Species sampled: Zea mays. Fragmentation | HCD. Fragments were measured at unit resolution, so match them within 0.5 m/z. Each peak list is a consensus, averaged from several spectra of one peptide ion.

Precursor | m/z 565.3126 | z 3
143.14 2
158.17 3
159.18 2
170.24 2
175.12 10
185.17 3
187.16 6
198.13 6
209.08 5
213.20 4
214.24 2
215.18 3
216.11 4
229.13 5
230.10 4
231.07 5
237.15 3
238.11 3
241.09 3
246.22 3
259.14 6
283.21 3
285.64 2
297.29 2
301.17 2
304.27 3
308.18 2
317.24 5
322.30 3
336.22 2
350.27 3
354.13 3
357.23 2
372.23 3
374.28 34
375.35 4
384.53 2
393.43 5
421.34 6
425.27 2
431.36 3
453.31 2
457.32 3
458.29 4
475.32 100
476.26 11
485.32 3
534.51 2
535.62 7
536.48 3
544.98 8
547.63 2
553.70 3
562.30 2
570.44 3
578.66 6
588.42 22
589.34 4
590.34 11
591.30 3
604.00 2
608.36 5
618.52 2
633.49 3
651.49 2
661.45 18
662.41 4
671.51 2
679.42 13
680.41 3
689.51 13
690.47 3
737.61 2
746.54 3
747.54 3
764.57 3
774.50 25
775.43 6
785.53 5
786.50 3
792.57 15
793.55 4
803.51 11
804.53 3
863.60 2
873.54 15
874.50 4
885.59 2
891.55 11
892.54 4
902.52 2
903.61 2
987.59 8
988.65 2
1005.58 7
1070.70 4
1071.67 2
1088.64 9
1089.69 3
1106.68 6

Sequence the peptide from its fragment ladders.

For precursor m/z 565.3126 and charge 3+: neutral mass 1692.916 Da.

y ladder from the C-terminus, baseline water + proton = 19.018:
y1 175.12: +156.10 = R
y2 246.22: +71.10 = A
y3 317.24: +71.02 = A
y4 374.28: +57.04 = G
y5 475.32: +101.04 = T
y6 588.42: +113.10 = L/I
y8 803.51: +215.09 = a gap consistent with K/Q + S, or N + T
y9 902.52: +99.01 = V
From the end of the y ladder to the whole peptide (MH+): 791.40 = a stretch that the mass alone does not identify

b series, N-terminal residue first, counted from a proton (1.007):
b2 259.14: +258.13 = possibly E + E
b3 372.23: +113.09 = L/I
b5 608.36: +236.13 = a gap consistent with H + V
b6 679.42: +71.06 = A
b7 792.57: +113.15 = L/I
b8 891.55: +98.98 = V
b9 1005.58: +114.03 = N
b10 1106.68: +101.10 = T

Sequence with mass gaps: [gap 258.13]L[gap 236.13]ALVNTLTGAAR. Leu and Ile weigh the same, so both are written L.

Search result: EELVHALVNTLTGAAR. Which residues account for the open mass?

258.13 Da is EE, whose residues add up to 258.085.
236.13 Da is VH, whose residues add up to 236.127.
The whole peptide comes to 1692.916 Da, against 1692.916 measured.

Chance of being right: 99%
Ions assigned:
| m/z | ion |
|---|---|
| 158.17 | y1-NH3 |
| 175.12 | y1 |
| 246.22 | y2 |
| 259.14 | b2 |
| 317.24 | y3 |
| 372.23 | b3 |
| 374.28 | y4 |
| 375.35 | y4 13C |
| 453.31 | b4-H2O |
| 457.32 | y5-H2O |
| 475.32 | y5 |
| 476.26 | y5 13C |
| 570.44 | y6-H2O |
| 588.42 | y6 |
| 589.34 | y6 13C |
| 590.34 | b5-H2O |
| 591.30 | b5-H2O 13C |
| 608.36 | b5 |
| 679.42 | b6 |
| 689.51 | y7 or b13++ |
| 792.57 | b7 |
| 793.55 | b7 13C |
| 803.51 | y8 |
| 804.53 | y8 13C |
| 873.54 | b8-H2O |
| 874.50 | b8-H2O 13C |
| 891.55 | b8 |
| 892.54 | b8 13C |
| 902.52 | y9 |
| 1005.58 | b9 |
| 1088.64 | b10-H2O |
| 1089.69 | b10-H2O 13C |
| 1106.68 | b10 |